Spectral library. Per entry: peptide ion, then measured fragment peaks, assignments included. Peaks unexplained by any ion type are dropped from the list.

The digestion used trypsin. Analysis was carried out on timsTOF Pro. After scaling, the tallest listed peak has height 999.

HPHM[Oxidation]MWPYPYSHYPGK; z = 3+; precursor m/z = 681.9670
	948.457 (999) = y8
	648.278 (741) = internal-PYSHY
	836.336 (548) = b6
	1208.572 (530) = y10
	2043.895 (360) = precursor
	1906.849 (333) = y15
	931.417 (286) = y8-NH3
	688.342 (249) = y6
	650.256 (185) = b5
	772.333 (163) = b6-CH4SO
	622.257 (144) = a5
	851.418 (137) = y7
	388.161 (133) = internal-YSH
	464.249 (106) = y4
	763.352 (100) = y12²⁺
	301.182 (93) = y3
	699.274 (92) = internal-PHM[Oxidation]MW
	863.373 (91) = b13-H2O²⁺
Probability: 0.90
Next best: HPHMM[Oxidation]WPYPYSHYPGK (confidence 0.05)